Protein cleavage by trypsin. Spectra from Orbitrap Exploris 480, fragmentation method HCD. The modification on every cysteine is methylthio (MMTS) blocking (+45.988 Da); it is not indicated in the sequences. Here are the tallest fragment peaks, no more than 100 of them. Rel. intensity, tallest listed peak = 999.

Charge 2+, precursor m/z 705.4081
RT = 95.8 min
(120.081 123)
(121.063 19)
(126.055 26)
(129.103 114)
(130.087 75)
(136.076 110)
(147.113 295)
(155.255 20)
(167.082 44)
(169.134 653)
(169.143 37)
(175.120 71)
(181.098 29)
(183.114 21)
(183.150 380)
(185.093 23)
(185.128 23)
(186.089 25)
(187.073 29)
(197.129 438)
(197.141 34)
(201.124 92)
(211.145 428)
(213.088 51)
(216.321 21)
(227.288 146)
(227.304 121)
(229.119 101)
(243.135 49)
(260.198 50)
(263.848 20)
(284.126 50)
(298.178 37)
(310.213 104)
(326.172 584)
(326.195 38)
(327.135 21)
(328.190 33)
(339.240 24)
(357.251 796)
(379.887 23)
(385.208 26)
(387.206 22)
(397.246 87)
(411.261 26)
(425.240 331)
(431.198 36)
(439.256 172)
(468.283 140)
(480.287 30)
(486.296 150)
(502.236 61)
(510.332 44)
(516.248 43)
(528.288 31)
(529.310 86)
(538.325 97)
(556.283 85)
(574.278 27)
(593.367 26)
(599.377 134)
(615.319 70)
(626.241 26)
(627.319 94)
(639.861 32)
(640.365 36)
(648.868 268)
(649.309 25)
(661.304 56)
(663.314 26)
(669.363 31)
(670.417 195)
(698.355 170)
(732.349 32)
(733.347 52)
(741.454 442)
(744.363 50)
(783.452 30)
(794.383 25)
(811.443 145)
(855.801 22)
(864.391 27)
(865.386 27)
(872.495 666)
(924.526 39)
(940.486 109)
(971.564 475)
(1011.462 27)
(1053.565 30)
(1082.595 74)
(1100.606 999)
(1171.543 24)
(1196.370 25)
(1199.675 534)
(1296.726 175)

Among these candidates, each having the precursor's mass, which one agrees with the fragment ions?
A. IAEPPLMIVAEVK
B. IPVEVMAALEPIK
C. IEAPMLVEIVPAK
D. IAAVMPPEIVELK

Selected: B, IPVEVMAALEPIK.

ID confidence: confident, 99%
Ion assignments: 147.113: y1 +K, 260.198: y2 +I, 357.251: y3 +P, 486.296: y4 +E, 599.377: y5 +L, 670.417: y6 +A, 741.454: y7 +A, 872.495: y8 +M, 971.564: y9 +V, 1100.606: y10 +E, 1199.675: y11 +V, 1296.726: y12 +P, 648.868: y12++, 211.145: b2 +IP, 310.213: b3 +V, 439.256: b4 +E, 538.325: b5 +V, 669.363: b6 +M, 811.443: b8 +AA, 924.526: b9 +L, 1053.565: b10 +E, 129.103: y1-H2O, 130.087: y1-NH3, 339.240: y3-H2O, 468.283: y4-H2O, 1082.595: y10-H2O, 639.861: y12-H2O++, 183.150: a2, 411.261: a4, 510.332: a5, 169.134: int(PV-CO), 185.128: int(AL), 197.129: int(PV), 201.124: int(VE-CO), 229.119: int(VE), 243.135: int(LE), 326.172: int(PVE), 328.190: int(VEV), 385.208: int(AALE), 387.206: int(MAAL), 425.240: int(PVEV), 431.198: int(EVMA), 556.283: int(PVEVM), 627.319: int(PVEVMA), 640.365: y12-H2O++ iso1